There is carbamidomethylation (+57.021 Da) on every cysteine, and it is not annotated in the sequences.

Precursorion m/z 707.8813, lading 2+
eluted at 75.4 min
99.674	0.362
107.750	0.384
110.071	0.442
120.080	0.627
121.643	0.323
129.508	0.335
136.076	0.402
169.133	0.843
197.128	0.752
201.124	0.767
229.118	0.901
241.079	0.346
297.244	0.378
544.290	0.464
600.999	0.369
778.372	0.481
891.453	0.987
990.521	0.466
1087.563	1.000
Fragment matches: y6 at 778.372; y7 at 891.453; y8 at 990.521; y9^2+ at 544.290; b2 at 229.118; a2 at 201.124; internal VP-28 at 169.133; internal VP at 197.128
Sequence: EVVPVLLQAMCR (0.90)
Chemical formula: C61H107N17O17S2 | Theoretical neutral mass: 1413.7472 Da | Precursor mass error: +0.6 ppm | Intensity explained: 53% | Backbone bonds with an ion: 5 of 11 | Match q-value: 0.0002 | Source protein: Importin-95 (ASPBRDRAFT_27253, A0A1L9UR95) | Residues: 324-335 | Species: Aspergillus brasiliensis | Precursor neutral mass: 1413.748 Da | Order not shown by the fragments: E1-V2, L7-R12

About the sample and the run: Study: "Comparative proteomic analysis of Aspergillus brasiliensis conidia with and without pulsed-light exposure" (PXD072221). The sample analysed here came from Aspergillus brasiliensis CBS 101740. Sample details: strain: CBS 101740; material: conidia; treatment: untreated control; dose: 0 J/cm2. Enzyme: trypsin. Tandem mass spectra were obtained on Q Exactive HF.